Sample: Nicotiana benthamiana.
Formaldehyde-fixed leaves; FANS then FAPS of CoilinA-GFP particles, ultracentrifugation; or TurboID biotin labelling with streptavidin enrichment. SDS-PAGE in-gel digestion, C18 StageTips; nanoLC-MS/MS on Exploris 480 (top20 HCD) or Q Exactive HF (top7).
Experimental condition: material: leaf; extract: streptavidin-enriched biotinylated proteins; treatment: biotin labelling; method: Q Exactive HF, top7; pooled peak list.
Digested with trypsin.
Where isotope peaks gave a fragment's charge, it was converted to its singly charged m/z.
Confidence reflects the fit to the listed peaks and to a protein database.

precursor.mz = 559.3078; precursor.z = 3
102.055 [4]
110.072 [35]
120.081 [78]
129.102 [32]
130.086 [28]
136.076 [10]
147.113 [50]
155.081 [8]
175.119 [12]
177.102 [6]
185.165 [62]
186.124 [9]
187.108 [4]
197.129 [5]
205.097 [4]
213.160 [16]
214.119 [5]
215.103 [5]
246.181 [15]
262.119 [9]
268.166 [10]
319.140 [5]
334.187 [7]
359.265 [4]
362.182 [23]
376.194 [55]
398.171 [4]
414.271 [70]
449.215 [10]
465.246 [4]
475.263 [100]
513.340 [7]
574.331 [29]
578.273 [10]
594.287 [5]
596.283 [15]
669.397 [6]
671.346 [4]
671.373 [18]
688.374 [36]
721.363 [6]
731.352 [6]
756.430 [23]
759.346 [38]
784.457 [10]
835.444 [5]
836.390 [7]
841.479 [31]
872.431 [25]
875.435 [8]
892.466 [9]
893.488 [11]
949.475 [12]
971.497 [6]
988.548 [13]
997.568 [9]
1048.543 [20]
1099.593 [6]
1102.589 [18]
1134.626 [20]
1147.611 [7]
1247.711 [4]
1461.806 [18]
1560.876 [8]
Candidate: KVNLSELGFNVVSNR - 99%
Calculated mass: 1674.9053 Da
Mass error: -2.2 ppm
Bonds covered: 8 of 14
Neutral mass: 1674.902 Da
Peak labels:
102.055 [4] "imm(E)"
110.072 [35] "n/a"
120.081 [78] "imm(F)"
129.102 [32] "n/a"
130.086 [28] "n/a"
136.076 [10] "n/a"
147.113 [50] "n/a"
155.081 [8] "n/a"
175.119 [12] "y1"
177.102 [6] "n/a"
185.165 [62] "n/a"
186.124 [9] "n/a"
187.108 [4] "n/a"
197.129 [5] "n/a"
205.097 [4] "n/a"
213.160 [16] "n/a"
214.119 [5] "n/a"
215.103 [5] "n/a"
246.181 [15] "n/a"
262.119 [9] "n/a"
268.166 [10] "n/a"
319.140 [5] "int(GFN)"
334.187 [7] "n/a"
359.265 [4] "n/a"
362.182 [23] "n/a"
376.194 [55] "y3"
398.171 [4] "n/a"
414.271 [70] "n/a"
449.215 [10] "n/a"
465.246 [4] "n/a"
475.263 [100] "y4"
513.340 [7] "n/a"
574.331 [29] "y5"
578.273 [10] "n/a"
594.287 [5] "n/a"
596.283 [15] "n/a"
669.397 [6] "n/a"
671.346 [4] "y6-NH3"
671.373 [18] "b6"
688.374 [36] "y6"
721.363 [6] "n/a"
731.352 [6] "n/a"
756.430 [23] "n/a"
759.346 [38] "n/a"
784.457 [10] "b7"
835.444 [5] "y7"
836.390 [7] "n/a"
841.479 [31] "b8"
872.431 [25] "n/a"
875.435 [8] "y8-NH3"
892.466 [9] "y8"
893.488 [11] "n/a"
949.475 [12] "n/a"
971.497 [6] "n/a"
988.548 [13] "b9"
997.568 [9] "n/a"
1048.543 [20] "n/a"
1099.593 [6] "n/a"
1102.589 [18] "b10"
1134.626 [20] "n/a"
1147.611 [7] "n/a"
1247.711 [4] "n/a"
1461.806 [18] "n/a"
1560.876 [8] "n/a"